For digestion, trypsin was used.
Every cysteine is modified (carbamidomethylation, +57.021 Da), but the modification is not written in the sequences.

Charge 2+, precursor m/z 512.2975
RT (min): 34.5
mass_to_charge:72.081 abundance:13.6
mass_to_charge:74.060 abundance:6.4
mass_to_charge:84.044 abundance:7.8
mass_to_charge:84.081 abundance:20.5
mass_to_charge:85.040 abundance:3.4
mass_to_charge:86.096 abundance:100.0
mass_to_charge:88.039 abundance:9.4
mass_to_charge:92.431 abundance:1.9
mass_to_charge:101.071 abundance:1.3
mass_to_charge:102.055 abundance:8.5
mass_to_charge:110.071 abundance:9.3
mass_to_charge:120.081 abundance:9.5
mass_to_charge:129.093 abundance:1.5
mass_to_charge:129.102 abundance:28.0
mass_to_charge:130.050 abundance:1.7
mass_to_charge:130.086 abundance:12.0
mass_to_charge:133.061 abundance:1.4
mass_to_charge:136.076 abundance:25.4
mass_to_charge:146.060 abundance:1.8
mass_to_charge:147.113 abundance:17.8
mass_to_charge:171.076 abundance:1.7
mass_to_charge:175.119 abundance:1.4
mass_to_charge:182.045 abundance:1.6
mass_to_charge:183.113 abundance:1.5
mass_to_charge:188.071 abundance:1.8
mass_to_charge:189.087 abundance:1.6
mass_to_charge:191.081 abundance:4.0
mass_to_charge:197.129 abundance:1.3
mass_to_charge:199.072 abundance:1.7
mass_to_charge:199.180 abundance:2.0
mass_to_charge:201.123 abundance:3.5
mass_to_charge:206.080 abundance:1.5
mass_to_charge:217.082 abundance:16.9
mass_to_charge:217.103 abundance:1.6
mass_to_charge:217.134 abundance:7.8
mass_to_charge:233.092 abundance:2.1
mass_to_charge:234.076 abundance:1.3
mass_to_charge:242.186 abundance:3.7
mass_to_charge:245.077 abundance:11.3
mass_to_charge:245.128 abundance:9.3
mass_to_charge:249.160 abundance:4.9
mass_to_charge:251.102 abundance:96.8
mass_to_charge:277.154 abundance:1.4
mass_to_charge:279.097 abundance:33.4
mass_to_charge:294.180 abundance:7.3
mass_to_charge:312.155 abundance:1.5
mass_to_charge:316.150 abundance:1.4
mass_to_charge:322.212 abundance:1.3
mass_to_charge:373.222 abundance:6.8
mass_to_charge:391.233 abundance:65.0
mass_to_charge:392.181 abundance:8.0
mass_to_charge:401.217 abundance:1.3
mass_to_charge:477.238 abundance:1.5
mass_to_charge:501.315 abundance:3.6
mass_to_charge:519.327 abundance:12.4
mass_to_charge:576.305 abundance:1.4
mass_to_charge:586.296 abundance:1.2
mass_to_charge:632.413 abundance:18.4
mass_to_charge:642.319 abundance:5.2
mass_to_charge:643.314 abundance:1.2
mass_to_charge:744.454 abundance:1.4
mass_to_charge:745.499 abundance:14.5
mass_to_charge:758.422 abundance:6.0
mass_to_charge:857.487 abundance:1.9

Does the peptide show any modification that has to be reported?
No.

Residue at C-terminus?
K = lysine.

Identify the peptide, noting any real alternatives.
DYILKPFK, very high, 99%

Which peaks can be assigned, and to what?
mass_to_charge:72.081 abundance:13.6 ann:?
mass_to_charge:74.060 abundance:6.4 ann:?
mass_to_charge:84.044 abundance:7.8 ann:?
mass_to_charge:84.081 abundance:20.5 ann:immonium K-NH3
mass_to_charge:85.040 abundance:3.4 ann:?
mass_to_charge:86.096 abundance:100.0 ann:immonium L/I
mass_to_charge:88.039 abundance:9.4 ann:a1
mass_to_charge:92.431 abundance:1.9 ann:?
mass_to_charge:101.071 abundance:1.3 ann:?
mass_to_charge:102.055 abundance:8.5 ann:?
mass_to_charge:110.071 abundance:9.3 ann:?
mass_to_charge:120.081 abundance:9.5 ann:immonium F
mass_to_charge:129.093 abundance:1.5 ann:?
mass_to_charge:129.102 abundance:28.0 ann:y1-H2O
mass_to_charge:130.050 abundance:1.7 ann:?
mass_to_charge:130.086 abundance:12.0 ann:y1-NH3
mass_to_charge:133.061 abundance:1.4 ann:?
mass_to_charge:136.076 abundance:25.4 ann:immonium Y
mass_to_charge:146.060 abundance:1.8 ann:?
mass_to_charge:147.113 abundance:17.8 ann:y1
mass_to_charge:171.076 abundance:1.7 ann:?
mass_to_charge:175.119 abundance:1.4 ann:?
mass_to_charge:182.045 abundance:1.6 ann:?
mass_to_charge:183.113 abundance:1.5 ann:?
mass_to_charge:188.071 abundance:1.8 ann:?
mass_to_charge:189.087 abundance:1.6 ann:?
mass_to_charge:191.081 abundance:4.0 ann:?
mass_to_charge:197.129 abundance:1.3 ann:?
mass_to_charge:199.072 abundance:1.7 ann:?
mass_to_charge:199.180 abundance:2.0 ann:?
mass_to_charge:201.123 abundance:3.5 ann:?
mass_to_charge:206.080 abundance:1.5 ann:?
mass_to_charge:217.082 abundance:16.9 ann:?
mass_to_charge:217.103 abundance:1.6 ann:?
mass_to_charge:217.134 abundance:7.8 ann:internal PF-CO
mass_to_charge:233.092 abundance:2.1 ann:?
mass_to_charge:234.076 abundance:1.3 ann:?
mass_to_charge:242.186 abundance:3.7 ann:internal LK
mass_to_charge:245.077 abundance:11.3 ann:?
mass_to_charge:245.128 abundance:9.3 ann:internal PF
mass_to_charge:249.160 abundance:4.9 ann:?
mass_to_charge:251.102 abundance:96.8 ann:a2
mass_to_charge:277.154 abundance:1.4 ann:y2-NH3
mass_to_charge:279.097 abundance:33.4 ann:b2
mass_to_charge:294.180 abundance:7.3 ann:y2
mass_to_charge:312.155 abundance:1.5 ann:?
mass_to_charge:316.150 abundance:1.4 ann:?
mass_to_charge:322.212 abundance:1.3 ann:?
mass_to_charge:373.222 abundance:6.8 ann:y3-H2O
mass_to_charge:391.233 abundance:65.0 ann:y3
mass_to_charge:392.181 abundance:8.0 ann:b3
mass_to_charge:401.217 abundance:1.3 ann:?
mass_to_charge:477.238 abundance:1.5 ann:?
mass_to_charge:501.315 abundance:3.6 ann:y4-H2O
mass_to_charge:519.327 abundance:12.4 ann:y4
mass_to_charge:576.305 abundance:1.4 ann:?
mass_to_charge:586.296 abundance:1.2 ann:?
mass_to_charge:632.413 abundance:18.4 ann:y5
mass_to_charge:642.319 abundance:5.2 ann:?
mass_to_charge:643.314 abundance:1.2 ann:?
mass_to_charge:744.454 abundance:1.4 ann:?
mass_to_charge:745.499 abundance:14.5 ann:y6
mass_to_charge:758.422 abundance:6.0 ann:?
mass_to_charge:857.487 abundance:1.9 ann:?

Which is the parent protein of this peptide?
OriC activity response regulator (HK440_03015, A0A2T6NZ40, Helicobacter pylori), residues 90 to 97 (not unique: other genes encoding it, 32).

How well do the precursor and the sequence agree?
Calc. m/z 512.2973, error +0.4 ppm.